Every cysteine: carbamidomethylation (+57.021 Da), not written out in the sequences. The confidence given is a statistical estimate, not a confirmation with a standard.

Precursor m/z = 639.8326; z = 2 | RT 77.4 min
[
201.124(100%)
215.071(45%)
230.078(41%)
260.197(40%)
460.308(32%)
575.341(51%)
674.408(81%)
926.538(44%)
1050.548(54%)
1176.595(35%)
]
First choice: EVDNFVDK(+72.02)LK
Assignment confidence: likely
Observed mass: 1277.651 Da
Annotation: 201.124 (a2), 230.078 (internal DN), 260.197 (y2), 460.308 (y3), 575.341 (y4), 674.408 (y5), 1050.548 (y8)

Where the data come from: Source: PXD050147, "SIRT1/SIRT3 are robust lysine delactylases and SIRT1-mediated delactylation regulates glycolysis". The sample analysed here came from Homo sapiens. The sample: strain: HepG2; material: cells; health: hepatoblastoma; genotype: SIRT1 knockout; extract: lysine lactylation peptide enrichment (pan anti-Kla). Digestion protease: trypsin. The measurements used Q Exactive HF as the mass spectrometer and HCD for fragmentation.